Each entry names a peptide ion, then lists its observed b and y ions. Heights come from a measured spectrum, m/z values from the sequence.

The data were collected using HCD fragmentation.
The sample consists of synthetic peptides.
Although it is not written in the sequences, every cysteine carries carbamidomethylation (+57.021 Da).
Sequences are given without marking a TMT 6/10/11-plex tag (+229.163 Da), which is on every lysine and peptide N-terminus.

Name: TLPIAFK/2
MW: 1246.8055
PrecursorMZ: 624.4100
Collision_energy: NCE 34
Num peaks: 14
331.218 54 b1+
376.276 19 y1+
402.763 4 y5++
444.302 73 b2+
459.305 1 y6++
523.344 21 y2+
541.355 3 b3+
594.381 29 y3+
654.439 12 b4+
707.465 7 y4+
725.476 13 b5+
804.518 100 y5+
872.544 6 b6+
917.602 19 y6+

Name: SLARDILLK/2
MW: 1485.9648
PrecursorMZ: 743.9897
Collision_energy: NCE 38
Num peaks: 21
317.202 22 b1+
376.276 100 y1+
386.729 8 b5++
430.286 13 b2+
443.271 5 b6++
489.360 32 y2+
499.813 7 b7++
501.323 14 b3+
529.350 8 y7++
556.355 9 b8++
585.892 3 y8++
602.444 20 y3+
657.424 20 b4+
715.528 39 y4+
772.451 33 b5+
830.555 19 y5+
885.536 7 b6+
998.620 7 b7+
1057.693 4 y7+
1111.704 12 b8+
1170.777 4 y8+

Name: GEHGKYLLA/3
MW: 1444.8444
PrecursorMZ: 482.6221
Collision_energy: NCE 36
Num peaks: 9
203.139 16 y2+
277.150 80 b3++
305.661 64 b4++
416.234 52 b2+
484.290 100 b5++
553.293 8 b3+
565.822 80 b6++
622.364 32 b7++
893.566 4 y6+

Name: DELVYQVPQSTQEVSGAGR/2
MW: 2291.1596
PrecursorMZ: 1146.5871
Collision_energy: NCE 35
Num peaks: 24
175.119 11 y1+
232.140 5 y2+
303.178 4 y3+
345.197 47 b1+
360.199 11 y4+
447.231 17 y5+
474.240 95 b2+
546.299 20 y6+
587.324 100 b3+
608.799 1 y12++
675.342 4 y7+
686.392 77 b4+
803.401 4 y8+
849.456 29 b5+
904.448 3 y9+
977.514 45 b6+
991.480 5 y10+
1076.583 24 b7+
1119.539 2 y11+
1216.592 67 y12+
1315.660 13 y13+
1443.719 7 y14+
1606.782 11 y15+
1705.850 3 y16+

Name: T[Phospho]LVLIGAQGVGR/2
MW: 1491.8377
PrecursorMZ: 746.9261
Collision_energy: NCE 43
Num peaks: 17
175.119 96 y1+
232.140 30 y2+
388.230 39 y4+
411.184 40 b1+
516.289 14 y5+
524.268 10 b2+
541.838 5 y11++
587.326 23 y6+
623.337 24 b3+
644.347 100 y7+
736.421 20 b4+
757.432 76 y8+
849.505 5 b5+
870.516 79 y9+
906.526 5 b6+
969.584 48 y10+
1082.668 51 y11+